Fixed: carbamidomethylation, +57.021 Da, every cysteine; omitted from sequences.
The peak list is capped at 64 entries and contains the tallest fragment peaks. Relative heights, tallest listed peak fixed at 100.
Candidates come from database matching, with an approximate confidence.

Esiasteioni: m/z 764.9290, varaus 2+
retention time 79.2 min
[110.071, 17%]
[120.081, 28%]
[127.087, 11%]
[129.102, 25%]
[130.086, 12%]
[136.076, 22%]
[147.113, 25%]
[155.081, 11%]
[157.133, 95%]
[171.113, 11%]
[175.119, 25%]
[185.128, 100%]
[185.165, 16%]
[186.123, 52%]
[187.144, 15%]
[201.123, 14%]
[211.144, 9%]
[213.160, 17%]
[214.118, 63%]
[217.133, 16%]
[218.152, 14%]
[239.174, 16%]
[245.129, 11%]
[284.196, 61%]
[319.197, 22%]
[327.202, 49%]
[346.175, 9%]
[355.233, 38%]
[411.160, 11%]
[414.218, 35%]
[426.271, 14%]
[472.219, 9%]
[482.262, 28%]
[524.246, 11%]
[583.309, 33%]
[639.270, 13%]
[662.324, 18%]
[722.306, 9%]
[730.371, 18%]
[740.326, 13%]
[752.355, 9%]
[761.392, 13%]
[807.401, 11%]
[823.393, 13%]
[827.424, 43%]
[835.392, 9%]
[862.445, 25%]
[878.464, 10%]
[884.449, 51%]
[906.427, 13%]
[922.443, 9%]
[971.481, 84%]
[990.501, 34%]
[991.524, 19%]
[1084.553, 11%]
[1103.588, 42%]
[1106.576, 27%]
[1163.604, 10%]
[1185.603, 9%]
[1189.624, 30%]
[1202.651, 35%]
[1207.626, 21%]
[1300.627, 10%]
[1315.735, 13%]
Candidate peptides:
* NVIVLQTVMQEVR | 0.99
PTMs: none
Molecular formula: C66H117N19O20S
Calculated monoisotopic mass: 1527.8443 Da
Species: Mus musculus
Measured neutral mass: 1527.843 Da
Stretches of unproven order: N1-V2, M9-V12
Fragment ions: 214.118 = b2; 186.123 = a2; 327.202 = b3; 1103.588 = y9; 1202.651 = y10; 990.501 = y8; 862.445 = y7; 175.119 = y1; 662.324 = y5; 426.271 = b4; 761.392 = y6; 1315.735 = y11
Likely interfering peptide: ALVAIGTHDLDTLSGPFTYTAK [z=3] - 147.113 = y1; 185.128 = b2; 218.152 = y2; 284.196 = b3; 319.197 = y3; 355.233 = b4; 482.262 = y4; 583.309 = y5; 730.371 = y6; 827.424 = y7; 884.449 = y8; 971.481 = y9; 1106.576 = b11; 1207.626 = b12

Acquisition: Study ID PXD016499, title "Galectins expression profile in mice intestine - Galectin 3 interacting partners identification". Sample: Mus musculus. Jejunum enterocyte lysates (Triton X-100/NP40); lactose-agarose pull-down with on-bead trypsin/LysC digestion, or Gal3-His Ni-NTA pull-down, SDS-PAGE band, in-gel digestion, StageTip desalting; nanoLC-MS/MS on Q Exactive HF-X or Orbitrap Fusion. Recorded for this sample: strain: C57BL/6; material: jejunum enterocytes. Digestion enzyme: trypsin. Fragmentation: HCD.